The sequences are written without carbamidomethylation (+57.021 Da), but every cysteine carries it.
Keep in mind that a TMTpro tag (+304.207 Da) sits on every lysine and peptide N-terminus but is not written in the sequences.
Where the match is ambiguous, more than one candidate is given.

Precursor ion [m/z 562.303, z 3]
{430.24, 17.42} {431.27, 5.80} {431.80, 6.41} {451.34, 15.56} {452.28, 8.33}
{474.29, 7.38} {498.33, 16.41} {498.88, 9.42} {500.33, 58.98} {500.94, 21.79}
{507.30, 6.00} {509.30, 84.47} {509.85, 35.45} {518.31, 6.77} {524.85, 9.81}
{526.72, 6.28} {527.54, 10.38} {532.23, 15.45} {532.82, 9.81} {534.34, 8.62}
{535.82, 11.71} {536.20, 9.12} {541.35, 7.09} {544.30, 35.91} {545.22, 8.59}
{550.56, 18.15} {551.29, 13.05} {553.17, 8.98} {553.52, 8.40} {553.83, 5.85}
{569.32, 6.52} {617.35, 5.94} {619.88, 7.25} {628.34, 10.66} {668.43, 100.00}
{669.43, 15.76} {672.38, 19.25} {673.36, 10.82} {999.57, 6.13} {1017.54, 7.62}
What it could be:
  YTVPTFQNPTGR (0.80)
Fragment assignments: 430.24 is y4+, 431.27 is y4+ iso1, 498.33 is b6-H2O++, 500.33 is y9-H2O++, 507.30 is b6++, 509.30 is y9++, 541.35 is a2+, 544.30 is y5+, 545.22 is y5+ iso1, 551.29 is b2-H2O+, 569.32 is b2+, 628.34 is b8++, 668.43 is b3+, 669.43 is b3+ iso1, 672.38 is y6+, 673.36 is y6+ iso1, 999.57 is y9-H2O+, 1017.54 is y9+

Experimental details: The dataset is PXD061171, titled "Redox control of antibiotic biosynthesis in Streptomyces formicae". Source organism: Streptomyces formicae. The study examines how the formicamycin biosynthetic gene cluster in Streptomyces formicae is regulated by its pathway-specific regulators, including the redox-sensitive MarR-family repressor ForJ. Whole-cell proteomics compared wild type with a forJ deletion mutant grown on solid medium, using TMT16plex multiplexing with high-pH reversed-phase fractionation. For digestion, trypsin was used. The spectra come from Orbitrap Eclipse, and fragmentation was by CID. Fragment tolerance: 0.5 m/z.